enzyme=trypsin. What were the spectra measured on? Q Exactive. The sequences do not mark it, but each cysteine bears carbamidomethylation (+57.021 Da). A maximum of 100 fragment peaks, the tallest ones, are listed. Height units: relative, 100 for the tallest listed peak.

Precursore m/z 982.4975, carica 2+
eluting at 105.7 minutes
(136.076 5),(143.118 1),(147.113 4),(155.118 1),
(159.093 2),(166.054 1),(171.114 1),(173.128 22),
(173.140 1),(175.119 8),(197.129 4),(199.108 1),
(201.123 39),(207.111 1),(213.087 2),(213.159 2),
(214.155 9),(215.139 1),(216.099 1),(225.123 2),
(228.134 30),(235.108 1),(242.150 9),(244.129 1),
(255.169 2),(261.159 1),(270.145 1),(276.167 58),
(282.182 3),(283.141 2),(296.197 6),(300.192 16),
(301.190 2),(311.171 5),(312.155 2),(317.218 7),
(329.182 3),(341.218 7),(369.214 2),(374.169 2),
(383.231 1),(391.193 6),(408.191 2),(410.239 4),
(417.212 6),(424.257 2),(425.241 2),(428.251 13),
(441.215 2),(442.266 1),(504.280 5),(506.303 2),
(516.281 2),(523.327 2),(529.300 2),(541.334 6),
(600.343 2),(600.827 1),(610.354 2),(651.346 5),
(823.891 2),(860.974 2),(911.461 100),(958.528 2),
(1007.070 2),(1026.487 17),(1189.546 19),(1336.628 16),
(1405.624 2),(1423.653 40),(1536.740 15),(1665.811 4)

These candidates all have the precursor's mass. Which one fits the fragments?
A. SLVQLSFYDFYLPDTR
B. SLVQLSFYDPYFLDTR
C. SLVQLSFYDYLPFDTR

Candidate B.

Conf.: very high, 99%
Marked peaks: imm. Y (136.076) | a2 (173.128) | y1 (175.119) | b2 (201.123) | int SF-CO (207.111) | int DP (213.087) | int LV (213.159) | int QL-CO (214.155) | int VQ (228.134) | int SF (235.108) | int QL (242.150) | int FL (261.159) | y2 (276.167) | b3-H2O (282.182) | b3 (300.192) | int QLS-H2O (311.171) | int QLS (329.182) | int LVQ (341.218) | y3-NH3 (374.169) | y3 (391.193) | int PYF (408.191) | b4-H2O (410.239) | b4 (428.251) | y4 (504.280) | b5-H2O (523.327) | b5 (541.334) | b6-H2O (610.354) | y5 (651.346) | y13-H2O 2+ (823.891) | y7 (911.461) | y8 (1026.487) | y9 (1189.546) | y10 (1336.628) | y11 (1423.653) | y12 (1536.740)